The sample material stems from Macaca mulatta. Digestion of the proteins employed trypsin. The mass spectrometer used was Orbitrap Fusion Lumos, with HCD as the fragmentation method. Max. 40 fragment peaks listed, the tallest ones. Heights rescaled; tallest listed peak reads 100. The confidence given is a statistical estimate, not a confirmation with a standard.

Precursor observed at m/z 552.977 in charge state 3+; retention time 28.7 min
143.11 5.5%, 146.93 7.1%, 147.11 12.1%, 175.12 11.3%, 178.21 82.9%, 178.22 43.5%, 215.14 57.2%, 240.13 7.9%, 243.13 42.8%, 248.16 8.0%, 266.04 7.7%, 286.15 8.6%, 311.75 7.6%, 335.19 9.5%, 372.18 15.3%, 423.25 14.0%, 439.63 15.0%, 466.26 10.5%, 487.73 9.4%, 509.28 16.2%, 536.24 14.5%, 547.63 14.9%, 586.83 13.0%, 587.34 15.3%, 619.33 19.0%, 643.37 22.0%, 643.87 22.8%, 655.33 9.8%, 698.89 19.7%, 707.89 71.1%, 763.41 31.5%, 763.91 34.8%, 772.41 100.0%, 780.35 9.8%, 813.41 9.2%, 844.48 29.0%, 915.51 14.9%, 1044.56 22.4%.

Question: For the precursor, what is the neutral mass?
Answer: The neutral mass is 1655.909 Da, from (m/z − 1.00728) × 3.

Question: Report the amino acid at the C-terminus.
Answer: K, that is, lysine.

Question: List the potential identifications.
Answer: IEELKEAPKNGISTK, high

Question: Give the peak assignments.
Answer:
  147.11 y1+
  248.16 y2+
  335.19 y3+
  619.33 y6+
  844.48 y8+
  915.51 y9+
  1044.56 y10+
  586.83 y11++
  643.37 y12++
  707.89 y13++
  772.41 y14++
  243.13 b2+
  372.18 b3+
  813.41 b7+
  698.89 y13-H2O++
  763.41 y14-H2O++
  763.91 y14-NH3++
  215.14 a2+
  587.34 y11++ iso1
  643.87 y12++ iso1

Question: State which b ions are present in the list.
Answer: b2, b3 and b7.